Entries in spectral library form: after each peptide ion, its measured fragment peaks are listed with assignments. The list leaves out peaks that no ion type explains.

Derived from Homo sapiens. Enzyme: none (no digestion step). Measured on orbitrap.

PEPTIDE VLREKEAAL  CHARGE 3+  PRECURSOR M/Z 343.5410
72.081	350	immonium V
84.045	62	immonium E-H2O
84.081	141	immonium K-NH3
86.097	999	immonium L/I
132.102	617	y1
185.165	155	a2
203.139	41	y2
378.223	47	b6(2+)
399.725	23	y7-H2O(2+)
408.731	70	y7(2+)
498.303	22	b4
527.326	26	internal LREK
626.394	32	b5
737.430	175	b6-H2O
755.439	66	b6
798.446	169	y7-H2O
808.469	34	b7-H2O
826.476	258	b7
869.517	567	a8
897.515	275	b8
929.540	380	y8
Reliability: near certain